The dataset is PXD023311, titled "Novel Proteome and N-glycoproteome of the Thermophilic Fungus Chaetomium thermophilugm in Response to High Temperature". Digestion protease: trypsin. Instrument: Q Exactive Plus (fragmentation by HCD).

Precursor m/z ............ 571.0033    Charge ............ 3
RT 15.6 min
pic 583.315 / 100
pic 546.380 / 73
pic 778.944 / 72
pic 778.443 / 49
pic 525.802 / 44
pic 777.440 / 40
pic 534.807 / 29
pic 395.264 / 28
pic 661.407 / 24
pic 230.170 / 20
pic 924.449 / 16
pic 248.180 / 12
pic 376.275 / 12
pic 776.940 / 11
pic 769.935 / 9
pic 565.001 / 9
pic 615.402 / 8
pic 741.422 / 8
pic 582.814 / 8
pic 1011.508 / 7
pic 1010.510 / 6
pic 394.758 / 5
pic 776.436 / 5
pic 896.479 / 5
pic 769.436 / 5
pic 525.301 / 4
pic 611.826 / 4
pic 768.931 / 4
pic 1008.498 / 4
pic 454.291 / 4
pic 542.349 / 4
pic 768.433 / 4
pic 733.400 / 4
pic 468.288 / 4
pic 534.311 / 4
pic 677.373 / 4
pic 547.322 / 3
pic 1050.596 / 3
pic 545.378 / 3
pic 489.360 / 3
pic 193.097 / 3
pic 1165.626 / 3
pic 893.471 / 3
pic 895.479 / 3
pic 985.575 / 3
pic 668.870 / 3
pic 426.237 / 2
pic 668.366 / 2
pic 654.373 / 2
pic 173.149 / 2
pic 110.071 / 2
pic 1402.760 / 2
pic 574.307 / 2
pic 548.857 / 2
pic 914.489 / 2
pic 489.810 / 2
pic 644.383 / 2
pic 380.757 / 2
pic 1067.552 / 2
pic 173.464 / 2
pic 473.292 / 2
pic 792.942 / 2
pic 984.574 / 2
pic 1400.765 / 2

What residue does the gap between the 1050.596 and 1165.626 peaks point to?
The separation is 115.030, consistent with asparagine (N) with deamidation at residue mass 115.027.

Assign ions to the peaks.
583.32 is b7(2+) | 546.38 is y3 | 525.80 is b6(2+) | 661.41 is y4 | 230.17 is intact tag | 376.28 is y1 | 565.00 is parent-H2O(3+) | 394.76 is b4(2+) | 776.44 is y5 | 611.83 is b8(2+) | 468.29 is b5(2+) | 1050.60 is b6 | 489.36 is y2 | 1165.63 is b7 | 668.87 is b9(2+) isotope | 668.37 is b9(2+) | 574.31 is b7-H2O(2+) | 644.38 is y4-NH3 | 1067.55 is y8

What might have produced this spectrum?
(tmt)-GK(tmt)GSFDN(deam)GLK(tmt)
Assignment confidence: 99%
Also possible: none

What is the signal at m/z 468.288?
m/z 468.288 is b5(2+): the first 5 residues (GKGSF), charge 2+.

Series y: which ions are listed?
y1, y2, y3, y4, y5 and y8.